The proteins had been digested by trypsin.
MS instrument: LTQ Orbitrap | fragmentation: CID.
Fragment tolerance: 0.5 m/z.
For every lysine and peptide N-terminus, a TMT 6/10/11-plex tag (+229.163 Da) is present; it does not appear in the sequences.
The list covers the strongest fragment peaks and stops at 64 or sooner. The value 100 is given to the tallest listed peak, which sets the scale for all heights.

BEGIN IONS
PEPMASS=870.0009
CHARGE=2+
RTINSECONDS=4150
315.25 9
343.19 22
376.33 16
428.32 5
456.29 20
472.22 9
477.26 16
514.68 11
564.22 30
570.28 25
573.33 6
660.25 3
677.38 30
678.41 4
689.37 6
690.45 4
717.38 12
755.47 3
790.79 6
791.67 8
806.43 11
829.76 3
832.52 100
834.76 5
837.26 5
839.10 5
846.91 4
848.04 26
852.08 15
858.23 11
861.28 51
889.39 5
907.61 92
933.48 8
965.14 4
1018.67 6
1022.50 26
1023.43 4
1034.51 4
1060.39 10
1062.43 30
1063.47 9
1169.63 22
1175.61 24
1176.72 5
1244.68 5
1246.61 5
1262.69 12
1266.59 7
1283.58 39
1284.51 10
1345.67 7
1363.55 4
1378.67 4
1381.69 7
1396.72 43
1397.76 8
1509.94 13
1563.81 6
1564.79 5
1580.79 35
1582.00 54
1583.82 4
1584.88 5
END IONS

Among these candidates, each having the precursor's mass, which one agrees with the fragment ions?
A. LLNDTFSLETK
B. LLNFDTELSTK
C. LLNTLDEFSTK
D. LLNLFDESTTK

Final answer: B, LLNFDTELSTK. Matched b and y ions by option: 12 for A, 20 for B, 12 for C and 10 for D.

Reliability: 99%
Annotation:
| m/z | ion |
|---|---|
| 376.33 | y1 |
| 477.26 | y2 |
| 564.22 | y3 |
| 677.38 | y4 |
| 806.43 | y5 |
| 907.61 | y6 |
| 1022.50 | y7 |
| 1169.63 | y8 |
| 1283.58 | y9 |
| 1396.72 | y10 |
| 343.19 | b1 |
| 456.29 | b2 |
| 570.28 | b3 |
| 717.38 | b4 |
| 832.52 | b5 |
| 933.48 | b6 |
| 1062.43 | b7 |
| 1175.61 | b8 |
| 1262.69 | b9 |
| 1363.55 | b10 |
| 889.39 | y6-18 |
| 1266.59 | y9-17 |
| 1378.67 | y10-18 |
| 1244.68 | b9-18 |
| 1345.67 | b10-18 |
| 315.25 | a1 |
| 428.32 | a2 |
| 689.37 | a4 |
| 1034.51 | a7 |
| 861.28 | prec-18^2 |
| 678.41 | y4 M+1 |
| 1023.43 | y7 M+1 |
| 1063.47 | b7 M+1 |
| 1176.72 | b8 M+1 |
| 1284.51 | y9 M+1 |
| 1397.76 | y10 M+1 |